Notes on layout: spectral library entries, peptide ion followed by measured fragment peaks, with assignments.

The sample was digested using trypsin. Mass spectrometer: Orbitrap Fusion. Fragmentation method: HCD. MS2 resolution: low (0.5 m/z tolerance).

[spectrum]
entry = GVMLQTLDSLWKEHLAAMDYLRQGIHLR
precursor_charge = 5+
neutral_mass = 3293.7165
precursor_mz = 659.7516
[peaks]
129.11: 999 <a2+>
136.05: 272 <imm Y>
157.13: 490 <b2+ or y1-H2O+>
175.09: 306 <y1+>
185.08: 320
187.16: 463
215.17: 176
217.03: 635
242.19: 327
243.16: 269
245.13: 314
288.11: 284 <y2+ or b3+>
300.16: 96
301.10: 125
343.24: 103
355.07: 135
373.12: 122 <a4+>
374.19: 96
401.18: 97 <b4+>
433.31: 92
438.40: 108
473.96: 104
474.95: 140
494.33: 134
502.29: 111
530.23: 125
560.36: 140
578.36: 394 <y9++ or y5-NH3+>
595.30: 117 <y5+>
599.16: 110
610.36: 203
635.94: 212 <y10++ or y16-H2O+++>
643.39: 232
694.42: 272
715.51: 270
720.19: 782
734.69: 215
736.99: 301 <y12++>
746.62: 498 <y18+++>
772.46: 629 <y13++>
813.31: 424 <y20+++>
851.45: 444 <y21+++>
852.23: 355
882.90: 343
889.08: 302
889.86: 265
922.77: 560 <y23+++>
923.48: 383
956.30: 153
959.97: 336
962.03: 227 <y16++>
965.56: 180 <y24+++>
1004.47: 92 <b18-NH3++ or b18-H2O++>
1018.67: 92
1026.10: 243 <y17++>
1027.25: 157
1075.57: 91
1076.62: 167
1115.48: 74
1117.25: 79
1118.81: 208
1119.64: 70
1133.58: 90
1138.66: 65 <y9-NH3+>
1200.33: 50
1219.19: 51 <y20++>
1228.47: 51
1237.38: 52
1276.72: 95 <y21++>
1277.72: 41
1317.65: 28
1318.94: 24
1334.63: 46
1336.68: 28
1369.29: 33
1383.99: 23 <y23++>
1401.68: 14 <y11+>
1410.54: 15
1447.69: 15
1488.54: 17
1493.67: 16
1496.75: 15
1522.70: 22
1635.94: 19
Confidence: 99%

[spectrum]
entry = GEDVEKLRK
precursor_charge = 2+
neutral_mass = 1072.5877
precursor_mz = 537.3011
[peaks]
129.22: 811 <y1-H2O+>
141.21: 157
147.15: 226 <y1+>
159.15: 315 <a2+>
175.20: 252
187.20: 558 <b2+>
215.31: 70
228.30: 82
240.21: 203
241.28: 71
258.22: 112
299.17: 100
302.19: 692 <b3+>
303.27: 221
369.19: 85
373.26: 180
380.34: 130
387.02: 572 <y6++>
416.33: 463 <y3+>
435.97: 159
444.52: 999 <y7++>
464.47: 315 <b8++>
473.46: 986
498.43: 155
515.70: 391
528.18: 982 <precursor-H2O++>
528.95: 671
544.35: 437 <y4+>
545.30: 288
616.34: 116
632.27: 134
668.34: 89
673.40: 811 <y5+>
674.36: 233 <y5+ M+1>
687.34: 122
731.34: 87
759.36: 132
760.35: 50
771.32: 62 <b7+>
772.42: 271 <y6+>
773.40: 100 <y6+ M+1>
805.34: 164
816.38: 156
845.35: 332
846.32: 199
887.47: 438 <y7+>
888.43: 181 <y7+ M+1>
926.41: 45
927.37: 139 <b8+>
928.32: 64 <b8+ M+1>
944.41: 251
945.39: 325
946.39: 129
Confidence: 99%

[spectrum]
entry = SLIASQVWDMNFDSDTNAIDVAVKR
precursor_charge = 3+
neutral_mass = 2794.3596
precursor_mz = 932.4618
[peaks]
159.02: 108 <imm W>
173.13: 551 <a2+>
175.05: 241 <y1+>
183.01: 114 <b2-H2O+>
185.16: 189
199.09: 120
200.13: 144
201.02: 842 <b2+>
216.07: 174
269.08: 142
286.14: 170 <a3+ or y2-NH3+>
287.08: 161
303.19: 253 <y2+>
314.16: 391 <b3+>
315.19: 211
340.07: 132
385.19: 216 <b4+>
386.12: 219
400.30: 96
402.22: 111 <y3+>
444.31: 91
473.27: 209 <y4+>
483.16: 93
498.49: 83
501.26: 96
512.10: 112
517.20: 154
572.31: 361 <y5+>
573.45: 117 <y5+ M+1>
587.27: 101
645.26: 175 <y12++>
668.83: 127
687.42: 238 <y6+>
688.55: 141
694.58: 134
695.44: 146
700.29: 118
716.61: 116
722.76: 126
732.20: 138
782.42: 180 <y7-H2O+>
789.13: 163
800.41: 254 <y7+>
826.42: 211
871.66: 228
872.52: 231
890.52: 367
898.51: 320 <y16++>
904.43: 133
905.44: 124
928.74: 190
956.26: 319 <y17++>
964.86: 135
1048.77: 222
1049.57: 999
1056.59: 186
1058.14: 161
1086.59: 213 <y10+>
1099.07: 574
1111.53: 136
1163.10: 211
1174.84: 122
1181.45: 174
1184.43: 217
1197.63: 136
1205.35: 231
1206.34: 438 <y21++>
1207.17: 242
1241.20: 196
1242.32: 464
1288.75: 226 <y12+>
1333.69: 92
1334.54: 141
1335.49: 131
1379.67: 102
1388.69: 117
1391.37: 98
1403.67: 117 <y13+>
1404.73: 289
1405.70: 105
1426.73: 40
1444.08: 54
1479.76: 48
1506.95: 89
1532.88: 43
1551.70: 55
1552.81: 61
1557.68: 38
1580.70: 43
1606.05: 27
1646.41: 105
1664.56: 35
1665.86: 31
1666.84: 27
1671.62: 27
1700.74: 30
1742.82: 45
1744.03: 30
1787.44: 32
1796.75: 35
Confidence: 99%

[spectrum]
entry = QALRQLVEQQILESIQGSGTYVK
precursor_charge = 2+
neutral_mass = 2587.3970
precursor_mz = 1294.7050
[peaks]
129.14: 121 <y1-H2O+>
147.16: 72 <y1+>
159.10: 80
169.13: 85
175.16: 63
187.16: 65
201.15: 78
228.15: 60 <y2-H2O+>
229.17: 60
244.06: 63
246.19: 83 <y2+>
261.14: 94
318.12: 49
326.10: 59
328.17: 56
331.16: 49
385.23: 56
398.33: 78
409.21: 87 <y3+>
420.57: 52
425.29: 54
466.11: 48
485.32: 74
498.20: 70
510.18: 64 <y4+>
515.07: 54
563.44: 56
567.33: 124 <y5+>
595.27: 60
597.37: 54 <b5+>
600.30: 40
626.38: 72
654.23: 91 <y6+>
656.52: 50
693.42: 72
694.29: 48
710.46: 48 <b6+>
711.29: 214 <y7+>
712.22: 51 <y7+ M+1>
775.50: 70
792.54: 63 <b7-NH3+>
793.91: 54
809.49: 89 <b7+>
819.10: 61
822.49: 59
839.53: 119 <y8+>
859.36: 61
867.32: 69
916.43: 50
938.50: 77 <b8+>
952.55: 51 <y9+>
959.62: 51
970.80: 70
997.99: 106
1000.36: 66
1013.75: 60
1039.44: 207 <y10+>
1066.57: 62 <b9+>
1086.16: 66
1091.53: 56
1150.80: 210
1151.69: 151
1156.09: 196
1157.37: 198
1165.49: 101
1194.62: 115 <b10+>
1277.56: 172
1285.49: 259 <precursor-H2O++>
1286.30: 999
1287.27: 149
1307.66: 65 <b11+>
1308.82: 69
1319.57: 79
1356.21: 65
1367.08: 70
1395.54: 61
1403.78: 46 <b12-NH3+>
1415.68: 44
1420.74: 159 <b12+>
1429.88: 55
1455.94: 40
1479.84: 47
1509.26: 54
1528.66: 40
1539.50: 40
1549.83: 125 <b13+>
1550.81: 102 <b13+ M+1>
1591.88: 57
1607.36: 33
1615.72: 40
1643.50: 30
1678.70: 35
1718.04: 48
1732.71: 67
1733.74: 43
1749.93: 43 <b15+>
1750.91: 39 <b15+ M+1>
1779.78: 39 <y16+>
1877.85: 61
1879.03: 48
Confidence: 98%

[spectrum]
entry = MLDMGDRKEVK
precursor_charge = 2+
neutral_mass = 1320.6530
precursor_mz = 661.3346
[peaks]
129.09: 662 <y1-H2O+>
130.11: 250
136.03: 141
147.07: 469 <y1+>
172.15: 117
175.07: 212
217.14: 955 <a2+>
218.16: 196
228.12: 127 <y2-H2O+>
245.04: 227 <b2+>
246.09: 445 <y2+>
247.12: 109
329.24: 78
330.20: 146 <y5++>
357.26: 111 <y3-H2O+>
360.11: 362 <b3+>
373.03: 76
375.12: 76 <y3+>
444.17: 149
460.25: 85
462.81: 83
466.14: 113
473.50: 88
481.85: 613 <y8++>
529.91: 206
538.98: 397 <b9++ or y9++>
574.32: 216
588.11: 219
595.91: 357 <y10++>
597.20: 486
628.96: 603
629.92: 272
652.48: 999 <precursor-H2O++>
659.32: 272 <y5+>
708.25: 72
717.02: 52
720.52: 59
747.46: 52
755.62: 60
777.35: 53
821.09: 65
831.44: 267 <y7+>
832.38: 119 <y7+ M+1>
849.45: 73
867.55: 65
894.32: 90
925.53: 77
931.39: 124
947.43: 95 <b8+>
949.45: 82
962.52: 259 <y8+>
963.46: 157 <y8+ M+1>
1048.51: 90
1058.48: 71 <b9-H2O+>
1059.57: 149
1076.43: 484 <b9+>
1077.52: 734 <y9+>
1078.44: 339 <y9+ M+1>
1147.46: 85
1175.51: 279 <b10+>
1176.49: 168 <b10+ M+1>
1190.63: 96 <y10+>
1193.55: 141
1194.60: 63
1208.50: 16
1236.60: 12
1237.67: 11
1327.57: 11
Confidence: 99%